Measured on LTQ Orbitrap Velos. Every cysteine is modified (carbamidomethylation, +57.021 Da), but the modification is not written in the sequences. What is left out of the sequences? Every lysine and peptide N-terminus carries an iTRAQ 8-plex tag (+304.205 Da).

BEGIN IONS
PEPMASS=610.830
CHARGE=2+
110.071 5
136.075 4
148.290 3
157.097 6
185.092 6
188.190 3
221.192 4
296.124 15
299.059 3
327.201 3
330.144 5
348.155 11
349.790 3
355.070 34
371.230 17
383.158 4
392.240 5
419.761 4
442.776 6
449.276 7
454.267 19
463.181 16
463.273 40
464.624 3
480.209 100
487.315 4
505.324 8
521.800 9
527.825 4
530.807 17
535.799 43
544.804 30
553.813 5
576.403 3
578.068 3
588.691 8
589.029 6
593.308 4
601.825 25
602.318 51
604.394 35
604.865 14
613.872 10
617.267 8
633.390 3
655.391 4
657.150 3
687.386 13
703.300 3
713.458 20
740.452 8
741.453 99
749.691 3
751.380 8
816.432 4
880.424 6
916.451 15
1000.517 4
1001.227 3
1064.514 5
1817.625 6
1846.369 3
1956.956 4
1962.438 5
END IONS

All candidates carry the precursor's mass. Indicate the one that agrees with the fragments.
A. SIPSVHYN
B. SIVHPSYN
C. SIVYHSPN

Candidate B: SIVHPSYN.

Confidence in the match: very high
Interpreted peaks: 296.124: y2+ +YN, 383.158: y3+ +S, 480.209: y4+ +P, 617.267: y5+ +H, 392.240: b1+ +S, 505.324: b2+ +I, 604.394: b3+ +V, 741.453: b4+ +H, 371.230: b4++, 419.761: b5++ +P, 463.273: b6++ +S, 544.804: b7++ +Y, 463.181: y4-NH3+, 487.315: b2-H2O+, 454.267: b6-H2O++, 535.799: b7-H2O++, 576.403: a3+, 713.458: a4+, 601.825: precursor-H2O++, 602.318: precursor-NH3++, 157.097: internal PS-CO, 185.092: internal PS, 330.144: internal PSY-H2O, 348.155: internal PSY, 110.071: imm. H, 136.075: imm. Y